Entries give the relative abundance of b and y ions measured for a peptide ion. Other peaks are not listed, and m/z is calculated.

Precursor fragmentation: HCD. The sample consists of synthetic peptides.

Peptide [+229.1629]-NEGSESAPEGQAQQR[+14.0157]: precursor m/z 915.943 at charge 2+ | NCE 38
mz=189.1346, abundance=54, ann=y1
mz=317.1932, abundance=12, ann=y2
mz=344.2131, abundance=59, ann=b1
mz=473.2557, abundance=57, ann=b2
mz=516.2889, abundance=12, ann=y4
mz=530.2772, abundance=24, ann=b3
mz=617.3092, abundance=29, ann=b4
mz=644.3475, abundance=6, ann=y5
mz=701.3689, abundance=45, ann=y6
mz=746.3518, abundance=46, ann=b5
mz=830.4115, abundance=6, ann=y7
mz=833.3839, abundance=62, ann=b6
mz=904.4210, abundance=100, ann=b7
mz=927.4643, abundance=73, ann=y8
mz=998.5014, abundance=25, ann=y9
mz=1085.5334, abundance=31, ann=y10
mz=1130.5164, abundance=22, ann=b9
mz=1187.5377, abundance=11, ann=b10
mz=1214.5760, abundance=8, ann=y11
mz=1301.6080, abundance=9, ann=y12
mz=1315.5963, abundance=17, ann=b11
mz=1358.6295, abundance=24, ann=y13
mz=1487.6721, abundance=13, ann=y14
mz=1642.7506, abundance=6, ann=b14

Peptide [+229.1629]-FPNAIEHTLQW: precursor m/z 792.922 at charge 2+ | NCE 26
mz=333.1557, abundance=8, ann=y2
mz=377.2386, abundance=9, ann=b1
mz=446.2398, abundance=2, ann=y3
mz=519.7822, abundance=14, ann=b7^2+
mz=547.2875, abundance=4, ann=y4
mz=570.3060, abundance=41, ann=b8^2+
mz=588.3343, abundance=1, ann=b3
mz=626.8480, abundance=27, ann=b9^2+
mz=659.3714, abundance=3, ann=b4
mz=684.3464, abundance=5, ann=y5
mz=690.8773, abundance=100, ann=b10^2+
mz=772.4555, abundance=13, ann=b5
mz=813.3890, abundance=4, ann=y6
mz=901.4981, abundance=22, ann=b6
mz=1038.5570, abundance=13, ann=b7
mz=1139.6046, abundance=12, ann=b8
mz=1208.6058, abundance=9, ann=y10
mz=1252.6887, abundance=14, ann=b9

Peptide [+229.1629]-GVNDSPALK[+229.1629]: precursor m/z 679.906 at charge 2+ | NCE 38
mz=287.1917, abundance=16, ann=b1
mz=376.2757, abundance=50, ann=y1
mz=386.2601, abundance=20, ann=b2
mz=489.3598, abundance=17, ann=y2
mz=500.3030, abundance=12, ann=b3
mz=560.3969, abundance=4, ann=y3
mz=615.3300, abundance=100, ann=b4
mz=657.4497, abundance=43, ann=y4
mz=702.3620, abundance=29, ann=b5
mz=744.4817, abundance=68, ann=y5
mz=799.4147, abundance=2, ann=b6
mz=859.5087, abundance=7, ann=y6
mz=870.4518, abundance=18, ann=b7
mz=973.5516, abundance=14, ann=y7
mz=983.5359, abundance=14, ann=b8
mz=1072.6200, abundance=4, ann=y8

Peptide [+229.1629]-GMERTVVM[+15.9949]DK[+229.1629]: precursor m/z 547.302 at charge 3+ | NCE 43
mz=287.1917, abundance=9, ann=b1
mz=319.6727, abundance=3, ann=y3^2+
mz=352.1916, abundance=33, ann=b4^2+
mz=376.2757, abundance=100, ann=y1
mz=402.7154, abundance=15, ann=b5^2+
mz=418.2321, abundance=27, ann=b2
mz=452.2496, abundance=12, ann=b6^2+
mz=491.3027, abundance=40, ann=y2
mz=501.7838, abundance=10, ann=b7^2+
mz=547.2748, abundance=60, ann=b3
mz=638.3381, abundance=10, ann=y3
mz=703.3759, abundance=6, ann=b4
mz=737.4065, abundance=3, ann=y4
mz=903.4919, abundance=4, ann=b6
mz=1264.6227, abundance=9, ann=b9

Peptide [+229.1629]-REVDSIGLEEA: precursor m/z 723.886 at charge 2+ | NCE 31
mz=219.0975, abundance=6, ann=y2
mz=348.1401, abundance=3, ann=y3
mz=386.2713, abundance=3, ann=b1
mz=408.7243, abundance=6, ann=b5^2+
mz=465.2663, abundance=3, ann=b6^2+
mz=493.7770, abundance=28, ann=b7^2+
mz=550.3191, abundance=42, ann=b8^2+
mz=614.8404, abundance=100, ann=b9^2+
mz=679.3617, abundance=86, ann=b10^2+
mz=718.3618, abundance=6, ann=y7
mz=729.4092, abundance=36, ann=b4
mz=816.4413, abundance=8, ann=b5
mz=929.5254, abundance=11, ann=b6
mz=986.5468, abundance=33, ann=b7
mz=1099.6309, abundance=25, ann=b8
mz=1228.6735, abundance=22, ann=b9

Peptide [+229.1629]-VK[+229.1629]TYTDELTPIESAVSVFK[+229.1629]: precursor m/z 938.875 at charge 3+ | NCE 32
mz=329.2386, abundance=4, ann=b1
mz=343.7519, abundance=2, ann=b2^2+
mz=376.2757, abundance=29, ann=y1
mz=394.2757, abundance=3, ann=b3^2+
mz=475.8074, abundance=5, ann=b4^2+
mz=523.3442, abundance=59, ann=y2
mz=526.3312, abundance=4, ann=b5^2+
mz=583.8447, abundance=74, ann=b6^2+
mz=622.4125, abundance=23, ann=y3
mz=648.3660, abundance=100, ann=b7^2+
mz=653.3844, abundance=2, ann=y10^2+
mz=686.4965, abundance=5, ann=b2
mz=703.9083, abundance=1, ann=y11^2+
mz=704.9080, abundance=64, ann=b8^2+
mz=709.4446, abundance=73, ann=y4
mz=755.4319, abundance=69, ann=b9^2+
mz=787.5442, abundance=4, ann=b3
mz=803.9583, abundance=9, ann=b10^2+
mz=808.5130, abundance=36, ann=y5
mz=860.5003, abundance=9, ann=b11^2+
mz=879.5501, abundance=18, ann=y6
mz=925.0216, abundance=9, ann=b12^2+
mz=950.6075, abundance=4, ann=b4
mz=966.5822, abundance=28, ann=y7
mz=968.5376, abundance=6, ann=b13^2+
mz=1004.0562, abundance=2, ann=b14^2+
mz=1051.6552, abundance=3, ann=b5
mz=1053.5903, abundance=2, ann=b15^2+
mz=1095.6248, abundance=23, ann=y8
mz=1166.6821, abundance=16, ann=b6
mz=1208.7089, abundance=6, ann=y9
mz=1295.7247, abundance=18, ann=b7
mz=1305.7616, abundance=32, ann=y10
mz=1406.8092, abundance=4, ann=y11
mz=1408.8088, abundance=17, ann=b8
mz=1509.8564, abundance=22, ann=b9
mz=1519.8933, abundance=1, ann=y12
mz=1719.9933, abundance=2, ann=b11